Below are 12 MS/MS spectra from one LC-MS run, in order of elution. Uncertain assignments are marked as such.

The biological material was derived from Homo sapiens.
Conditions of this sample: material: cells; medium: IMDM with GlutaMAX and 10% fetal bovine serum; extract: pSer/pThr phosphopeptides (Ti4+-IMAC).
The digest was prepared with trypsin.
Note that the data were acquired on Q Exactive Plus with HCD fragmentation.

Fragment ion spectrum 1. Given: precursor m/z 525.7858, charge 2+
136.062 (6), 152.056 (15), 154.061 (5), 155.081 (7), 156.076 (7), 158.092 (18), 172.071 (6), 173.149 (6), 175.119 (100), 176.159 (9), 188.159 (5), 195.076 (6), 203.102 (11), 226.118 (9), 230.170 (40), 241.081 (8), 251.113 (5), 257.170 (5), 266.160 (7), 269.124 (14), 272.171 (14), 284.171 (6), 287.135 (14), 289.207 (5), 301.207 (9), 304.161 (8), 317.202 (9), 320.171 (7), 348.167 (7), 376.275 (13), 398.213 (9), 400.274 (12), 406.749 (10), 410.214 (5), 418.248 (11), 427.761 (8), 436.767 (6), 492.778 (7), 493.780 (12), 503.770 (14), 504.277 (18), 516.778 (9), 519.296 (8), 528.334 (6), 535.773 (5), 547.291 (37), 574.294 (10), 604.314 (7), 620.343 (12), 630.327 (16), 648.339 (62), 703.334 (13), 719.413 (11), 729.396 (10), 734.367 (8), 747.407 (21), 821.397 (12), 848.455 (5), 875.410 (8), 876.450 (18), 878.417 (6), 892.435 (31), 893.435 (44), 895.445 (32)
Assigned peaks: y1 175.119, y2 304.161, y4 504.277, y6 734.367, b1 317.202, b2 418.248, b3 547.291, b4 648.339, b5 747.407, b6 876.450, y1-NH3 158.092, y2-NH3 287.135, b4-H2O 630.327, b5-H2O 729.396, a1 289.207, a3 519.296, a4 620.343, a5 719.413, a6 848.455, prec-H2O++ 516.778, tag ion 230.170
Sequence: [TMT6plex]-STETVER
Confidence: secure
Other candidates: none found
Modifications: a TMT 6/10/11-plex tag on the N-terminus
Molecular formula: C40[13C]4H76N11[15N]O17
Measured neutral mass: 1049.557 Da

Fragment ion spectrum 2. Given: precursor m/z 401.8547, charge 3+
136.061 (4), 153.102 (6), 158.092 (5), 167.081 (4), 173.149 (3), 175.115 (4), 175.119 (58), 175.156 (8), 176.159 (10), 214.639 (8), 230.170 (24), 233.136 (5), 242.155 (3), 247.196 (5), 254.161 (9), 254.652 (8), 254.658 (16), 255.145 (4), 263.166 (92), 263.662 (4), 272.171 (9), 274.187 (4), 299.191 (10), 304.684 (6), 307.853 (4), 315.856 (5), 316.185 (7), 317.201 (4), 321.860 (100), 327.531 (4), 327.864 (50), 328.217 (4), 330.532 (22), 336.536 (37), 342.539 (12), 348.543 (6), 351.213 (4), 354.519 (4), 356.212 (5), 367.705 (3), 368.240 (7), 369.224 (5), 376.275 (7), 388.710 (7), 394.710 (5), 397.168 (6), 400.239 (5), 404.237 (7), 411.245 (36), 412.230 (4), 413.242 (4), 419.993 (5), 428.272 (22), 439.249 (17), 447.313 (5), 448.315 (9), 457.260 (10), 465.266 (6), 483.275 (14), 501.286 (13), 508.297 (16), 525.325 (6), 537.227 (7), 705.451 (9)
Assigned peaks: y1 175.119, y3 428.272, y3++ 214.639, y1-NH3 158.092, y3-NH3 411.245, tag ion 230.170
Sequence: [TMT6plex]-T[Phospho]PST[Phospho]PRR
Confidence: favoured
Other candidates: [TMT6plex]-T[Phospho]PS[Phospho]TPRR, outside chance
Measured neutral mass: 1202.542 Da

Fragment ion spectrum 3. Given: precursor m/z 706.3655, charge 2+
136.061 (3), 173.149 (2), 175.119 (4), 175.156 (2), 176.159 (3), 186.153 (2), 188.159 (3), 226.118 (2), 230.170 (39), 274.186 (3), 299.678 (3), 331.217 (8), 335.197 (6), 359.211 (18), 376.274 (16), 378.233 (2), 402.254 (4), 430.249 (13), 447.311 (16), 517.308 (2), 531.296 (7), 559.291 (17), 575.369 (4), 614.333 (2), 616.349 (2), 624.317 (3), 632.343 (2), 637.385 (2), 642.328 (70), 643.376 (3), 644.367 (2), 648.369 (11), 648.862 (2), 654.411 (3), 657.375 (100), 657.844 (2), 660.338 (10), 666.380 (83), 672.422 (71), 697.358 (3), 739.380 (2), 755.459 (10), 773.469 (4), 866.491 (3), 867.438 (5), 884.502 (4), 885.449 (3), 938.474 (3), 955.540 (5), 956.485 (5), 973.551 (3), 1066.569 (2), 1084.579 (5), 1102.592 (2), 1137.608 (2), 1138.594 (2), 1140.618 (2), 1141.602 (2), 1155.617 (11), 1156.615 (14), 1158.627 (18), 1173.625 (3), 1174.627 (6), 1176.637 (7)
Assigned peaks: y1 376.274, y2 447.311, y3 575.369, y4 672.422, b1 359.211, b2 430.249, b3 559.291, y4-H2O 654.411, y5-H3PO4 755.459, y5-H3PO4++ 378.233, y6-H3PO4 884.502, y7-H3PO4 955.540, b4-H3PO4 642.328, b5-H3PO4 739.380, b6-H3PO4 867.438, b7-H3PO4 938.474, a1 331.217, a2 402.254, a3 531.296, prec-H3PO4++ 657.375, prec-H2O++ 697.358, int(PQ) 226.118, tag ion 230.170
Sequence: [TMT6plex]-EAET[Phospho]PQAK[TMT6plex]
Confidence: secure
Other candidates: none found
Modifications: a TMT 6/10/11-plex tag on the N-terminus, phosphorylation on T4 and a TMT 6/10/11-plex tag on K8
Molecular formula: C52[13C]8H101N12[15N]2O22P
Measured neutral mass: 1410.716 Da

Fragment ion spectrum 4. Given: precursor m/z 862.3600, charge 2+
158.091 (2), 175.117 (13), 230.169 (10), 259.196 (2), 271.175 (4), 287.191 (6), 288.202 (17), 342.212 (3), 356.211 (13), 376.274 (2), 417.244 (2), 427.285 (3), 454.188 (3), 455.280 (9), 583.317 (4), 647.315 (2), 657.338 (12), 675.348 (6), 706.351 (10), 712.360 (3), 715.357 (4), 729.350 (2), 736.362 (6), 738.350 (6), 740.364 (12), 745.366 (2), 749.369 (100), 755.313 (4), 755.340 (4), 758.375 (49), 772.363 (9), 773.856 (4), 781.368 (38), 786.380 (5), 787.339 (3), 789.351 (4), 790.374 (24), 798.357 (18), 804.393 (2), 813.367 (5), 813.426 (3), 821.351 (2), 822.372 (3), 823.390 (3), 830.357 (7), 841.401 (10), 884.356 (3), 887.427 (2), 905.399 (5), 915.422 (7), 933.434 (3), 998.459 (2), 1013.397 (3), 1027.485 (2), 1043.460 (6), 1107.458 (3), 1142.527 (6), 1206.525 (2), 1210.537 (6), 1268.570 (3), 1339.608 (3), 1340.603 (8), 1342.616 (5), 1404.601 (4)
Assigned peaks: y1 175.117, y2 288.202, y3 417.244, b1 287.191, b2 454.188, b5 755.313, b6 884.356, b7 1013.397, y1-NH3 158.091, y2-NH3 271.175, y5-CH4SO 647.315, y7-CH4SO 905.399, y9-CH4SO 1107.458, y10-CH4SO 1206.525, b2-H3PO4 356.211, b3-H3PO4 455.280, b5-H3PO4 657.338, b6-H3PO4 786.380, b7-H3PO4 915.422, a1 259.196, prec-H3PO4++ 813.367, prec-CH4SO++ 830.357, tag ion 230.169
Sequence: [TMT6plex]-GS[Phospho]VSDEEM[Oxidation]M[Oxidation]ELR
Confidence: secure
Other candidates: none found
Modifications: a TMT 6/10/11-plex tag on the N-terminus, phosphorylation on S2, oxidation on M8 and oxidation on M9
Molecular formula: C62[13C]4H112N16[15N]O30PS2
Measured neutral mass: 1722.705 Da

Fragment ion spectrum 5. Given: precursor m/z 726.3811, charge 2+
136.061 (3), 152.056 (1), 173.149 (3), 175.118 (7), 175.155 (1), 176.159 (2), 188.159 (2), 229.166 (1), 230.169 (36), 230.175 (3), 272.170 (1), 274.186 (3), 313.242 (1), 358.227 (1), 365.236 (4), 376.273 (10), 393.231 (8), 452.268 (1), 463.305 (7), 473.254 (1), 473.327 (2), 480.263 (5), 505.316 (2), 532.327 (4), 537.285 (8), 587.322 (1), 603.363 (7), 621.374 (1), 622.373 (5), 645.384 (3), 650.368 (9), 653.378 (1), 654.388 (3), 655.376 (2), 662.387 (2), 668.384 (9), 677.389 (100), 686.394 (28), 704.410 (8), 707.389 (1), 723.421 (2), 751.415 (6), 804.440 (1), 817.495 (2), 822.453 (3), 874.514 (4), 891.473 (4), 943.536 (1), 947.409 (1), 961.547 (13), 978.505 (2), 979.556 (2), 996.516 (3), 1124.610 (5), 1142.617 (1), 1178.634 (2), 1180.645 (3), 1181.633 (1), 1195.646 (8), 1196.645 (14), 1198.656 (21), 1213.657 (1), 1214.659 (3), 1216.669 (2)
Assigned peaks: y1 376.273, y2 463.305, b1 393.231, b2 480.263, b3 537.285, b4 650.368, b5 751.415, b6 822.453, y3-H3PO4 532.327, y4-H3PO4 603.363, y5-H3PO4 704.410, y6-H3PO4 817.495, y7-H3PO4 874.514, y8-H3PO4 961.547, b6-H2O 804.440, b7-H3PO4 891.473, b8-H3PO4 978.505, a1 365.236, a2 452.268, a4 622.373, a5 723.421, prec-H3PO4++ 677.389, tag ion 230.169
Sequence: [TMT6plex]-YSGLTAS[Phospho]SK[TMT6plex]
Confidence: secure
Other candidates: none found
Modifications: a TMT 6/10/11-plex tag on the N-terminus, phosphorylation on S7 and a TMT 6/10/11-plex tag on K9
Molecular formula: C55[13C]8H105N12[15N]2O22P
Measured neutral mass: 1450.748 Da

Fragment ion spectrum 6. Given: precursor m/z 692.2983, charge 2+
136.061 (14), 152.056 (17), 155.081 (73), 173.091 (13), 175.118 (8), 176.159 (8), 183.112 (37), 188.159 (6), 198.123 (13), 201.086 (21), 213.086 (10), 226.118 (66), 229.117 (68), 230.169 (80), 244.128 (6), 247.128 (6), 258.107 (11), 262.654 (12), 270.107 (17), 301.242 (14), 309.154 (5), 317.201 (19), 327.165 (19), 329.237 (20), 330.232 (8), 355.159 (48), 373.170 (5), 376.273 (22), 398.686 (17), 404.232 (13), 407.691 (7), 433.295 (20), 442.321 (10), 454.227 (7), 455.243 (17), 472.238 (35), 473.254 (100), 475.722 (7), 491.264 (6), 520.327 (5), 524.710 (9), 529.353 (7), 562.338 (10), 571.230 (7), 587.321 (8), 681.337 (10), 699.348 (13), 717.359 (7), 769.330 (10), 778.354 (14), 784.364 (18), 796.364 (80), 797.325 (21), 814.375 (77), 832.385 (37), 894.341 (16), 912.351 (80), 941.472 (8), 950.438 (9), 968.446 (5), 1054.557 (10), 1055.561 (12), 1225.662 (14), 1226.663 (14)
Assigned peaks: y2 247.128, y5 472.238, b1 317.201, b2 404.232, b3 571.230, b5 797.325, b6 912.351, y2-H2O 229.117, y5-H2O 454.227, b3-H3PO4 473.254, b5-H3PO4 699.348, b6-H3PO4 814.375, b6-H2O 894.341, b8-H3PO4 968.446, a5 769.330, int(PGA) 226.118, int(GAE) 258.107, int(DPG) 270.107, int(PGAE) 355.159, tag ion 230.169
Sequence: [TMT6plex]-SSS[Phospho]PEDPGAEV
Confidence: secure
Other candidates: none found
Modifications: a TMT 6/10/11-plex tag on the N-terminus and phosphorylation on S3
Molecular formula: C51[13C]4H88N12[15N]O26P
Measured neutral mass: 1382.582 Da

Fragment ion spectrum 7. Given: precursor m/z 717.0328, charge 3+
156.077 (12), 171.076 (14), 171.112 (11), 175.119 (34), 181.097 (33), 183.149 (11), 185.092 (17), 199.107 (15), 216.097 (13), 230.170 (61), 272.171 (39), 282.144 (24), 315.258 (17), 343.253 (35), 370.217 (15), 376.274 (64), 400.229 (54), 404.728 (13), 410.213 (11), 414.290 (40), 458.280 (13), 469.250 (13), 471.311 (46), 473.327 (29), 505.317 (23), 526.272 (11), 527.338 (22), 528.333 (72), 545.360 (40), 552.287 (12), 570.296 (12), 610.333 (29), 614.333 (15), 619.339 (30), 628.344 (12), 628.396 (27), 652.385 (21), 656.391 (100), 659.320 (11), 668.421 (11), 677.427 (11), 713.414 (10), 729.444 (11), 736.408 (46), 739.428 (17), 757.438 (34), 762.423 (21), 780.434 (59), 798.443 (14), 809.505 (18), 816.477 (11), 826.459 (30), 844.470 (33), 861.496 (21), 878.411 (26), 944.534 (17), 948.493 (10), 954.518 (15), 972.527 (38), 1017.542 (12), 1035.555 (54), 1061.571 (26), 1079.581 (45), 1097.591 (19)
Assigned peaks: y1 175.119, y3 400.229, y7 878.411, b1 343.253, b2 414.290, b3 471.311, b4 528.333, b5 656.391, b6 757.438, b7 844.470, b8 972.527, y4-H3PO4 469.250, y5-H3PO4 570.296, y7-H3PO4 780.434, y10-H3PO4 1079.581, b6-H2O 739.428, b7-H2O 826.459, b8-H2O 954.518, a1 315.258, a5 628.396, a6 729.444, a7 816.477, a8 944.534, int(PT-CO) 171.112, int(PT-H2O) 181.097, int(PT) 199.107, int(SQ) 216.097, tag ion 230.170
Sequence: [TMT6plex]-LAGGQTSQPTTPLTS[Phospho]PQR
Confidence: secure
Other candidates: none found
Modifications: a TMT 6/10/11-plex tag on the N-terminus and phosphorylation on S15
Molecular formula: C85[13C]4H151N25[15N]O33P
Measured neutral mass: 2148.077 Da

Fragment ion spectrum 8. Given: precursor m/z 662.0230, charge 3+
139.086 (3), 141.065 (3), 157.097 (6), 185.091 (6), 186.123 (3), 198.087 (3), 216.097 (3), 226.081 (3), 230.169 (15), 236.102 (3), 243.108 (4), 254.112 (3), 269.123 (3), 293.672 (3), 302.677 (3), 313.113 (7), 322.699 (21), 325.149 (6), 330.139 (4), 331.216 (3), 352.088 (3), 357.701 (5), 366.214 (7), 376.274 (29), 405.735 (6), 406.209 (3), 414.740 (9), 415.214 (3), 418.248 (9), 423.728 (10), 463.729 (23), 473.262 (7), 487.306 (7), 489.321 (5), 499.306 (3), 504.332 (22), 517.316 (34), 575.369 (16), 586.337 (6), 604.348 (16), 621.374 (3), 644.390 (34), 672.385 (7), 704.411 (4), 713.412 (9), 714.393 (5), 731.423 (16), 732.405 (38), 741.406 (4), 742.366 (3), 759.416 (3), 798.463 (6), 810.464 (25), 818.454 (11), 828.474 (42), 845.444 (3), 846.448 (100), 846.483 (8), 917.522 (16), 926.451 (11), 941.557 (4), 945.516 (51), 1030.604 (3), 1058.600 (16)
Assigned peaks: y1 376.274, y2 504.332, y3 575.369, y4 742.366, y6 926.451, y6++ 463.729, b1 331.216, b2 418.248, b3 517.316, b4 604.348, b5 732.405, b6 846.448, b7 945.516, b8 1058.600, y2-NH3 487.306, y4-H3PO4 644.390, y4-H3PO4++ 322.699, y5-H3PO4 731.423, y5-H3PO4++ 366.214, y6-H3PO4 828.474, y6-H3PO4++ 414.740, y7-H3PO4 941.557, b3-H2O 499.306, b4-H2O 586.337, b5-H2O 714.393, a3 489.321, a5 704.411, a6 818.454, a7 917.522, a8 1030.604, int(PS-CO) 157.097, int(PS) 185.091, int(SQ-H2O) 198.087, int(SQ) 216.097, int(QN) 243.108, int(SQN) 330.139, int(PSS[Phospho]) 352.088, tag ion 230.169
Sequence: [TMT6plex]-TSVSQNVIPSS[Phospho]AQK[TMT6plex]
Confidence: secure
Other candidates: none found
Modifications: a TMT 6/10/11-plex tag on the N-terminus, phosphorylation on S11 and a TMT 6/10/11-plex tag on K14
Molecular formula: C76[13C]8H145N20[15N]2O30P
Measured neutral mass: 1983.047 Da

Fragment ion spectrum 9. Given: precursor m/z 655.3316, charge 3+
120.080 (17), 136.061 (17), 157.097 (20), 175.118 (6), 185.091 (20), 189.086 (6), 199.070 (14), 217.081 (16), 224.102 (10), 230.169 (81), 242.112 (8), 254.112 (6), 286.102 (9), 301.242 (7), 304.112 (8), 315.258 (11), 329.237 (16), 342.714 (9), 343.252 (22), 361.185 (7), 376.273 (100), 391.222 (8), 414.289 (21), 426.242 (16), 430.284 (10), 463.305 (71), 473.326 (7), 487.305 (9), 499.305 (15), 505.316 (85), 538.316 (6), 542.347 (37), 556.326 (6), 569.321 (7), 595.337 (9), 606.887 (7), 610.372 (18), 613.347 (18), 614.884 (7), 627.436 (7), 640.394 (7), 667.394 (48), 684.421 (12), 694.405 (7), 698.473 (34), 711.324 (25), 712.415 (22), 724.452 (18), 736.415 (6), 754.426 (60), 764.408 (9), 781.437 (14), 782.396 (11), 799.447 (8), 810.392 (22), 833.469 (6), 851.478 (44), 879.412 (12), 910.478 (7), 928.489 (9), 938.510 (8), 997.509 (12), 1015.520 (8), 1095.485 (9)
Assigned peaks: y1 376.273, y2 463.305, y3 610.372, y4 667.394, y5 754.426, y6 851.478, y6++ 426.242, y7 938.510, b1 329.237, b2 430.284, b5 711.324, b6 810.392, y5-H2O 736.415, y6-H2O 833.469, b3-H3PO4 499.305, b4-H3PO4 556.326, b5-H3PO4 613.347, b6-H3PO4 712.415, b7-H3PO4 799.447, b7-H2O 879.412, b8-H3PO4 928.489, b9-H3PO4 1015.520, b9-H2O 1095.485, a1 301.242, a6 782.396, int(GV) 157.097, int(SP) 185.091, int(SE-CO) 189.086, int(SE-H2O) 199.070, int(SE) 217.081, int(PSG-H2O) 224.102, int(PSG) 242.112, int(SES-H2O) 286.102, int(SES) 304.112, imm F 120.080, tag ion 230.169
Sequence: [TMT6plex]-VTS[Phospho]GGVSESPSGFSK[TMT6plex]
Confidence: secure
Other candidates: none found
Modifications: a TMT 6/10/11-plex tag on the N-terminus, phosphorylation on S3 and a TMT 6/10/11-plex tag on K15
Molecular formula: C76[13C]8H137N18[15N]2O31P
Measured neutral mass: 1962.973 Da

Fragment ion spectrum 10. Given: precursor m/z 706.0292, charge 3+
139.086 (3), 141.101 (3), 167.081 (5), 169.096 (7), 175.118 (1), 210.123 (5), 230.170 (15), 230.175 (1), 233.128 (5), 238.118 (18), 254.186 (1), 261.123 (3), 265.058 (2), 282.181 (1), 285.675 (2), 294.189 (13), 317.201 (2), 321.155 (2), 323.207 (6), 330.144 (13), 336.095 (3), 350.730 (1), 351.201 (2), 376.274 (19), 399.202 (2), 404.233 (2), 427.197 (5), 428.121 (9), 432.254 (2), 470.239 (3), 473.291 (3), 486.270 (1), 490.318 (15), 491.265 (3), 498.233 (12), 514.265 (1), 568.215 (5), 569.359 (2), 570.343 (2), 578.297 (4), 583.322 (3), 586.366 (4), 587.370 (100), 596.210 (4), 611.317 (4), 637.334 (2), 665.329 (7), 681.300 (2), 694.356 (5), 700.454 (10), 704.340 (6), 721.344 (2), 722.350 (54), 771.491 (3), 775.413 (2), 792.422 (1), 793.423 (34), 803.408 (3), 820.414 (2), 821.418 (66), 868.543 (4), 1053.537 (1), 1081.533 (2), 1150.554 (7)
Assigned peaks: y1 376.274, y2 490.318, y3 587.370, y3++ 294.189, y4 700.454, y4++ 350.730, y5 771.491, y6 868.543, b1 317.201, b2 404.233, b3 491.265, b4 578.297, b5 665.329, b6 722.350, b7 821.418, b9 1081.533, y2-NH3 473.291, y3-H2O 569.359, y3-NH3 570.343, y3-NH3++ 285.675, b6-H2O 704.340, b7-H2O 803.408, b10-H3PO4 1150.554, a5 637.334, a6 694.356, a7 793.423, a9 1053.537, int(PA-CO) 141.101, int(PA) 169.096, int(PY-CO) 233.128, int(PY) 261.123, int(S[Phospho]P) 265.058, int(PAI) 282.181, int(S[Phospho]PA) 336.095, int(PYS[Phospho]) 428.121, int(PYS[Phospho]PA) 596.210, tag ion 230.170
Sequence: [TMT6plex]-SSSSSGVPYS[Phospho]PAIPNK[TMT6plex]
Confidence: secure
Other candidates: none found
Modifications: a TMT 6/10/11-plex tag on the N-terminus, phosphorylation on S10 and a TMT 6/10/11-plex tag on K16
Molecular formula: C84[13C]8H149N20[15N]2O32P
Measured neutral mass: 2115.066 Da

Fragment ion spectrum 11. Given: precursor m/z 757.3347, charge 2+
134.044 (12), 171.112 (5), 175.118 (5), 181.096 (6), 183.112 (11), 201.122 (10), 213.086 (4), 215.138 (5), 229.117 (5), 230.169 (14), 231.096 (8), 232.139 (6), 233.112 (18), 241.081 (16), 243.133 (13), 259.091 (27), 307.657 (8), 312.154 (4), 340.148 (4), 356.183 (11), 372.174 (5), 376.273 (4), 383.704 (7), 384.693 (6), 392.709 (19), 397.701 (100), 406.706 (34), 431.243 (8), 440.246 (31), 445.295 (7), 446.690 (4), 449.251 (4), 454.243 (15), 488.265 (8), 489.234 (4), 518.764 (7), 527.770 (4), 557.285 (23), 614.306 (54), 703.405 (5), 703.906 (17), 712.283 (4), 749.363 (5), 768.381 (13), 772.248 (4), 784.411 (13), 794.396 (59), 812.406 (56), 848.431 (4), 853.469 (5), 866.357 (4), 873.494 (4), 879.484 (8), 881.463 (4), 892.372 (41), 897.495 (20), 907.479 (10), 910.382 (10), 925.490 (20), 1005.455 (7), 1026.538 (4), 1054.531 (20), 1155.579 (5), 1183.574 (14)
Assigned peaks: y1 134.044, y2 233.112, b3 431.243, b4 488.265, b6 712.283, b8 910.382, b5-H3PO4 557.285, b6-H3PO4 614.306, b8-H3PO4 812.406, b8-H2O 892.372, b9-H3PO4 925.490, b9-H2O 1005.455, b10-H3PO4 1054.531, b11-H3PO4 1183.574, int(IEE) 372.174, tag ion 230.169
Sequence: [TMT6plex]-GGSGS[Phospho]GPTIEEVD
Confidence: secure
Other candidates: none found
Modifications: a TMT 6/10/11-plex tag on the N-terminus and phosphorylation on S5
Molecular formula: C56[13C]4H98N14[15N]O28P
Measured neutral mass: 1512.655 Da

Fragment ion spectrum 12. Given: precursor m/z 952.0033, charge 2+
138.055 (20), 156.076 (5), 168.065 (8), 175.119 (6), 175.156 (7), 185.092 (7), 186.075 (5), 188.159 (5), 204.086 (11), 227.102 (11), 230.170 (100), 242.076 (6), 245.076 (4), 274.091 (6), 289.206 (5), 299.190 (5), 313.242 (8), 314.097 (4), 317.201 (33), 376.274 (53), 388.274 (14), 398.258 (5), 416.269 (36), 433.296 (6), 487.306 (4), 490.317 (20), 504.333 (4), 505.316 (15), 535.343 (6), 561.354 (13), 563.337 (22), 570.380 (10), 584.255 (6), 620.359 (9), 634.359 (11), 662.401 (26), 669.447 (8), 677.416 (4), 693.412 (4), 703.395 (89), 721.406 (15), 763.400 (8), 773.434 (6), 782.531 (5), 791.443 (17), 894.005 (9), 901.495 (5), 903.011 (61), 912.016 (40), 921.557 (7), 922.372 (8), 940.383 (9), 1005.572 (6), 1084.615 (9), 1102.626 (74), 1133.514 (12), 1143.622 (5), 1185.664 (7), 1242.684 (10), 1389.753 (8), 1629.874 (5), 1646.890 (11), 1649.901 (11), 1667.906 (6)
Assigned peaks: y1 376.274, y2 490.317, y3 561.354, y4 662.401, y5 791.443, y7 1005.572, y8 1102.626, b1 317.201, b2 416.269, b3 563.337, b4 620.359, y5-H2O 773.434, y8-H2O 1084.615, y9-H3PO4 1185.664, y10-H3PO4 1242.684, y11-H3PO4 1389.753, b2-H2O 398.258, b5-H3PO4 703.395, b7-H3PO4 901.495, b9-H3PO4 1143.622, a1 289.206, a2 388.274, a3 535.343, prec-H3PO4++ 903.011, tag ion 230.170
Sequence: [TMT6plex]-SVFGT[Phospho]PTLETANK[TMT6plex]
Confidence: secure
Other candidates: none found
Modifications: a TMT 6/10/11-plex tag on the N-terminus, phosphorylation on T5 and a TMT 6/10/11-plex tag on K13
Molecular formula: C76[13C]8H138N17[15N]2O28P
Measured neutral mass: 1901.992 Da